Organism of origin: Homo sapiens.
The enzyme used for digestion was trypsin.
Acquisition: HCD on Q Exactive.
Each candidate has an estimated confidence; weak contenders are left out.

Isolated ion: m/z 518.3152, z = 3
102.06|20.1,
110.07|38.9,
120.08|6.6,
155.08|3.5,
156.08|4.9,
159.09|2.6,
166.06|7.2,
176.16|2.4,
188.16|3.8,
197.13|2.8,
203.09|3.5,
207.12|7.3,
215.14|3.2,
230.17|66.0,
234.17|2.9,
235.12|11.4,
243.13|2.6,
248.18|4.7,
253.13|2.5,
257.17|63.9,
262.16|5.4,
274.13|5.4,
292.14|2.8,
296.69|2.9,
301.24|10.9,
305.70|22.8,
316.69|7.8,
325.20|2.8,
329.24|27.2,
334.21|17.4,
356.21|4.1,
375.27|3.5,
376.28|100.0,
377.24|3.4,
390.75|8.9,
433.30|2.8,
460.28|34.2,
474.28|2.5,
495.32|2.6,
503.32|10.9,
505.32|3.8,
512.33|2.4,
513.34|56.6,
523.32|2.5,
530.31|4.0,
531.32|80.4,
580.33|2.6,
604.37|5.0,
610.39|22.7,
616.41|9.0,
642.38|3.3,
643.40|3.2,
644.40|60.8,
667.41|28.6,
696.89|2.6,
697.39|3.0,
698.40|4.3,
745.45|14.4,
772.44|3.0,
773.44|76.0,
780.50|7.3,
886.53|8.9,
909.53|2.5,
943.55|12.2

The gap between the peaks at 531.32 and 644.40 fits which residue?
Observed difference: 113.08. Matching residue: leucine or isoleucine (L/I). Residue mass: 113.08.

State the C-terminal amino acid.
K = lysine.

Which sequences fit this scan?
1. [TMT6plex]-VMALELGPHK[TMT6plex] (confidence 0.99)

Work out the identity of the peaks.
y1	376.28
b3	531.32
b5	773.44
cleaved tag	230.17
y2²⁺	257.17
b4	644.40
y2	513.34
immonium H	110.07
b2	460.28
y4	667.41
b1	329.24
y3²⁺	305.70
y3	610.39
immonium E	102.06
y4²⁺	334.21
a5	745.45
b7	943.55
internal PH	235.12
a3	503.32
a1	301.24
a4	616.41
y5²⁺	390.75
b6	886.53
y5	780.50
internal PH-CO	207.12
internal GP	155.08
internal MA	203.09
internal LE-CO	215.14
internal GPH	292.14
b9-H2O²⁺	580.33
internal LE	243.13
y2-H2O	495.32

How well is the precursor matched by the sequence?
A theoretical m/z of 518.3144 puts the error at +1.6 ppm.

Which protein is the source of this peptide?
L-xylulose reductase (DCXR, Q7Z4W1), residues 162 to 171.

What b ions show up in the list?
b1, b2, b3, b4, b5, b6 and b7.

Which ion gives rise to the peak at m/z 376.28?
Ion y1 is the peak at m/z 376.28: the last residue (K), charge 1+.